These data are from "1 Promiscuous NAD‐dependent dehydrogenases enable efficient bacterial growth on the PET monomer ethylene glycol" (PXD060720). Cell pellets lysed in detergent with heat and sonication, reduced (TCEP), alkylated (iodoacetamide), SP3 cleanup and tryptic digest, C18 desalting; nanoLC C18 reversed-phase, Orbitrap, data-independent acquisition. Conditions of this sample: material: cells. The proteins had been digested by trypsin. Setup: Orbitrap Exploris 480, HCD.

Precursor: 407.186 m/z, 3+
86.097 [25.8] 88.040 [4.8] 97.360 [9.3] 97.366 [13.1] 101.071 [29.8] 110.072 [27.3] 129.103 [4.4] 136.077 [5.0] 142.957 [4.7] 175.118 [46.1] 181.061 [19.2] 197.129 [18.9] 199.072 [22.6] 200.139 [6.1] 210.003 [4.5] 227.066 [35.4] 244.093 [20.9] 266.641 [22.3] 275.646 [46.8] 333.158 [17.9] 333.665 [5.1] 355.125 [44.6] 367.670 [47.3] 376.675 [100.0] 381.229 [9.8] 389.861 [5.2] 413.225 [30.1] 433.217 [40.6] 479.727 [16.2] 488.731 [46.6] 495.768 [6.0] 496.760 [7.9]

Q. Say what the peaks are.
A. 175.118 = y1; 413.225 = y3; 275.646 = y4^2; 333.158 = y5^2; 376.675 = y6^2; 433.217 = y7^2; 227.066 = b2; 355.125 = b3; 266.641 = y4-18^2; 367.670 = y6-18^2; 488.731 = y8-17^2; 199.072 = a2; 244.093 = int(DQ); 86.097 = imm L/I; 88.040 = imm D; 101.071 = imm Q; 110.072 = imm H

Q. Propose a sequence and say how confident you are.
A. (-17.03)-QDQLSDHTHR (99%)

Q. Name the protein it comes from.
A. 2-oxoglutarate dehydrogenase E1 component (Pden_0555, A1AZH3), residues 377 to 386.

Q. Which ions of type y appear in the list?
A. y1, y3, y4, y5, y6 and y7.

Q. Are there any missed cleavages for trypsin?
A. None were missed.

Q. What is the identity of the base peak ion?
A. Peak at m/z 376.675, assigned y6^2: the last 6 residues (SDHTHR), charge 2+.